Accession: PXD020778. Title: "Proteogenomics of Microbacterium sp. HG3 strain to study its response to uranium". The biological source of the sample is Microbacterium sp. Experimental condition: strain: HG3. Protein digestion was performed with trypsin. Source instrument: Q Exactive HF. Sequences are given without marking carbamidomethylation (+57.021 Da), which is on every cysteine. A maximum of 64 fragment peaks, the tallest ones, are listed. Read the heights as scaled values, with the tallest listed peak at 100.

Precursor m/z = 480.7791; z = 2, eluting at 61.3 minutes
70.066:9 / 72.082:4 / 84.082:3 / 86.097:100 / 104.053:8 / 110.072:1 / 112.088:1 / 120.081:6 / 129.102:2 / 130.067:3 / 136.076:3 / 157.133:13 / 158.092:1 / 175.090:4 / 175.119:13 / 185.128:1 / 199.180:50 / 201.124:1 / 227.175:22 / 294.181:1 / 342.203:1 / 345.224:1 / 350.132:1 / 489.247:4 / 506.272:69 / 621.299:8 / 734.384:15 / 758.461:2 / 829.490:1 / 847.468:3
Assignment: LLLDPYAR (99%)
Modifications: none; Molecular formula: C45H73N11O12; Mass error: -0.4 ppm; Share of listed intensity explained: 85%; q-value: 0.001; Observed mass: 959.544 Da; Order taken from the database: P5-A7
Matched peaks:
- imm. P, 70.066
- imm. L/I, 86.097
- imm. R-NH3, 112.088
- imm. Y, 136.076
- y1-NH3, 158.092
- y1, 175.119
- a2, 199.180
- b2, 227.175
- internal-LLD, 342.203
- y4-NH3, 489.247
- y4, 506.272
- y5, 621.299
- y6, 734.384
- y7, 847.468